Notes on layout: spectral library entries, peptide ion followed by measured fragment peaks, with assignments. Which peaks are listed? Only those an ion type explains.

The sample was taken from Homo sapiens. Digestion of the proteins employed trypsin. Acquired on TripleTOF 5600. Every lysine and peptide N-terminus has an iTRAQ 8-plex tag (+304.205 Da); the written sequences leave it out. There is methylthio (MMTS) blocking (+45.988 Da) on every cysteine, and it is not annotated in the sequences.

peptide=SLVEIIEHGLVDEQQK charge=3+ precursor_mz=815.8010
110.0743 0.91 = immonium H
392.2402 0.36 = b1
451.3241 0.37 = y1
505.3326 1.00 = b2
604.3915 0.64 = b3
698.4207 0.18 = b10++
846.5364 0.55 = b5
869.9859 0.27 = b13++
951.5140 0.18 = y5
1088.6345 0.27 = b7
1282.7076 0.20 = b9
Est. probability: 99%

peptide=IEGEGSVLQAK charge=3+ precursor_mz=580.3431
102.0557 0.08 = immonium E
305.2114 0.33 = tag ion
390.3015 0.07 = a1
418.2959 0.69 = b1
451.3175 1.00 = y1
519.3396 0.08 = a2
522.3531 0.91 = y2
547.3397 0.64 = b2
604.3611 0.27 = b3
632.4024 0.07 = y3-H2O
633.3847 0.71 = y3-NH3
650.4172 0.29 = y3
733.4024 0.21 = b4
763.5006 0.15 = y4
790.4318 0.21 = b5
849.4592 0.12 = a6
859.4465 0.80 = b6-H2O
877.4562 0.57 = b6
958.5175 0.27 = b7-H2O
976.5273 0.53 = b7
1089.6211 0.10 = b8
Est. probability: 99%

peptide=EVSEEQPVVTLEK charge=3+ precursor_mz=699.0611
169.1330 0.54 = PV-CO internal
197.1291 0.43 = PV internal
434.2613 0.47 = b1
451.3161 1.00 = y1
533.3320 0.64 = b2
562.3493 0.17 = y2-H2O
580.3550 0.46 = y2
620.3435 0.11 = b3
693.4538 0.24 = y3
731.3915 0.18 = b4-H2O
749.4087 0.49 = b4
794.4862 0.68 = y4
860.4445 0.11 = b5-H2O
878.4385 0.40 = b5
1006.4951 0.92 = b6
Est. probability: 99%

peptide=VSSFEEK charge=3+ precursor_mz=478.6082
102.0559 0.28 = immonium E
207.1134 0.28 = SF-CO internal
226.1666 0.04 = y1++
235.1066 0.07 = SF internal
305.2126 0.68 = tag ion
376.2872 0.23 = a1
404.2803 0.96 = b1
451.3174 1.00 = y1
473.3005 0.46 = b2-H2O
491.3125 0.28 = b2
550.3481 0.15 = a3
560.3317 0.97 = b3-H2O
562.3483 0.27 = y2-H2O
578.3425 0.60 = b3
580.3544 0.89 = y2
691.3919 0.15 = y3-H2O
697.4183 0.12 = a4
707.3984 0.14 = b4-H2O
709.3978 0.27 = y3
725.4109 0.21 = b4
826.4626 0.04 = a5
854.4504 0.12 = b5
Est. probability: 99%

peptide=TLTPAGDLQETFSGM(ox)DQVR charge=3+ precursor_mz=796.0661
175.1193 0.50 = y1
402.2475 0.25 = y3
406.2585 0.20 = b1
620.3817 1.00 = b3
721.3387 0.20 = y6
808.3490 0.35 = y7
960.5193 0.92 = b7
1056.4851 0.15 = y9
1168.5067 0.10 = y10-NH3
1185.5054 0.10 = y10
Est. probability: 99%